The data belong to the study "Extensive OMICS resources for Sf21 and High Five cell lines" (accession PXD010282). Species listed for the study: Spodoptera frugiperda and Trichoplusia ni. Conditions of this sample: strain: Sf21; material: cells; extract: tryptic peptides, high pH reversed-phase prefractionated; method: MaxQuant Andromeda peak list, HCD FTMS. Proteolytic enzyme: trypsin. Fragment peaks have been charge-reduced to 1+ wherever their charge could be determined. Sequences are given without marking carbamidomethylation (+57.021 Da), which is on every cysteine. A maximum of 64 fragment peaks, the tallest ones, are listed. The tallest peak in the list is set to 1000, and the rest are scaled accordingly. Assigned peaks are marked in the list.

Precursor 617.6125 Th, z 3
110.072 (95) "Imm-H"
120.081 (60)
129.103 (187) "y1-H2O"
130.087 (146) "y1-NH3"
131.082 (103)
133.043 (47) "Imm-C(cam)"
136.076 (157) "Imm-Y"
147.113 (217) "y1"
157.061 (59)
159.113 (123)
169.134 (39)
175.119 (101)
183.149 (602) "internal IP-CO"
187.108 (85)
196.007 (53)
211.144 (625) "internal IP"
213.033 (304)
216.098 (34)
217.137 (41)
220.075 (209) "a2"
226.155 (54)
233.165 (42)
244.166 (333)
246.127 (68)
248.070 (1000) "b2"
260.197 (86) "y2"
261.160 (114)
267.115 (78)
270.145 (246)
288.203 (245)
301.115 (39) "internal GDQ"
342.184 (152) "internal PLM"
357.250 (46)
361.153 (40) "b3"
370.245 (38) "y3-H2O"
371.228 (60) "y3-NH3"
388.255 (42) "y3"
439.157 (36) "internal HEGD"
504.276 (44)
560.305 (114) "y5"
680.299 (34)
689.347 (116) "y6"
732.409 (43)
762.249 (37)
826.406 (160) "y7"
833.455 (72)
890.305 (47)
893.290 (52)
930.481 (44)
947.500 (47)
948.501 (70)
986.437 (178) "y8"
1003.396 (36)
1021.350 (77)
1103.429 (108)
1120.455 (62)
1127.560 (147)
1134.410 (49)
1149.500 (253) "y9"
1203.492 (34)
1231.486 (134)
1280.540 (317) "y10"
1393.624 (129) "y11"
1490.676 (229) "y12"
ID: SCIPLMYCHEGDQIK (high)
Mods: only the fixed ones
Calculated monoisotopic mass: 1849.8161 Da
Error: -0.2 ppm
Matched intensity: 61%
Bonds covered: 12 of 14
Cleavage: one end was not made by the enzyme